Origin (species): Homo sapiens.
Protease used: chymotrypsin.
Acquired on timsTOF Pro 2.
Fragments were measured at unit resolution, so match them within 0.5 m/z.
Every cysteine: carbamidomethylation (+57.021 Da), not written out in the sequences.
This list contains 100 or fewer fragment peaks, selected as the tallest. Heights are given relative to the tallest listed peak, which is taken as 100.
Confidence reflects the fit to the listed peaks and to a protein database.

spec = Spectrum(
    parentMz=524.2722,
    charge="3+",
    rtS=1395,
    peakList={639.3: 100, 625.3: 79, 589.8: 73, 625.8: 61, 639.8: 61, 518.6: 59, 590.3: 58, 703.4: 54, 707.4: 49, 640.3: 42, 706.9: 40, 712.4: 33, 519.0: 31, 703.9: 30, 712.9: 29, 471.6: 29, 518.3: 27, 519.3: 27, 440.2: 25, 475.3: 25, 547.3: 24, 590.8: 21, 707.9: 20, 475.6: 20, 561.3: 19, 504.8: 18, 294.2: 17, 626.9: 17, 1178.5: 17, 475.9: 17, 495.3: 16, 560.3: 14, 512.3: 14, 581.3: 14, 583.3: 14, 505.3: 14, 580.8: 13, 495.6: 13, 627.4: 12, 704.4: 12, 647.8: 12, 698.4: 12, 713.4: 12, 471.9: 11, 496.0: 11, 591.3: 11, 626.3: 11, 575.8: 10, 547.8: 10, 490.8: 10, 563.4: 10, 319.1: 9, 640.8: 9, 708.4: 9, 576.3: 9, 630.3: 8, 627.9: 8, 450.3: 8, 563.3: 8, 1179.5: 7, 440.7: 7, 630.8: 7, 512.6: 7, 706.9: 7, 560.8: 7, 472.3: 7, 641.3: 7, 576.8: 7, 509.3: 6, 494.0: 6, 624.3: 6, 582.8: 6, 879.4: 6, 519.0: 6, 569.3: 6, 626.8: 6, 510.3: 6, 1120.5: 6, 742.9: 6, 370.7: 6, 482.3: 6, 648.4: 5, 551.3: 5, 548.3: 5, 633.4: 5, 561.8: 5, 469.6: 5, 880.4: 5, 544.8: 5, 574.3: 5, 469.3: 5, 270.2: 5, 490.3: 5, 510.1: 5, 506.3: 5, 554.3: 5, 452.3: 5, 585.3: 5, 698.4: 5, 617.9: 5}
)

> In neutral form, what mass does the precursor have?
From (m/z − 1.00728) × 3 we get 1569.795 Da.

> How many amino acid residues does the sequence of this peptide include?
Number of residues: 13.

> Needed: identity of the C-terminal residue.
It is phenylalanine (F).

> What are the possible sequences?
SACKRFEELGVKF
Est. probability: 99%

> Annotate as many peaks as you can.
mz,ion
294.2,y2
319.1,b3
440.2,b7²⁺
450.3,y4
504.8,b8²⁺
518.6,prec-H2O³⁺
561.3,b9²⁺
563.4,y5
580.8,b10-H2O²⁺
585.3,b5-H2O
589.8,b10²⁺
630.3,b11-H2O²⁺
639.3,b11²⁺
703.4,b12²⁺
706.9,y11²⁺
879.4,b7
1178.5,b10
1179.5,b10 M+1

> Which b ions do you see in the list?
b3, b7, b8, b9, b10, b11 and b12.